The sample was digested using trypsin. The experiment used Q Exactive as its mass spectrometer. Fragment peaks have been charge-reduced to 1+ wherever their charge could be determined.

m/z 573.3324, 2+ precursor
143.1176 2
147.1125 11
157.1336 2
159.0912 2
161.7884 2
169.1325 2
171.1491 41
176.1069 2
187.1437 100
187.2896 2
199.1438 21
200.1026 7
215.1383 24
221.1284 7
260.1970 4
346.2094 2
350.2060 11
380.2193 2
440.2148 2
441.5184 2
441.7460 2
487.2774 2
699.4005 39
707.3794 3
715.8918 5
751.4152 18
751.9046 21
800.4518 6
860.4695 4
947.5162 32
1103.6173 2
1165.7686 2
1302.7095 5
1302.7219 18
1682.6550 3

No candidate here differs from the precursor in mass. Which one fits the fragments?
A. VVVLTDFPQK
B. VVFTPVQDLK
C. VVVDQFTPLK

The answer is B. b and y ions matched in the spectrum: 3 for A, 8 for B and 4 for C.

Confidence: high
Peak identities: y1 = 147.1125; y2 = 260.1970; y6 = 699.4005; y6++ = 350.2060; y7 = 800.4518; y8 = 947.5162; b2 = 199.1438; b3 = 346.2094; a2 = 171.1491; int(PVQD) = 440.2148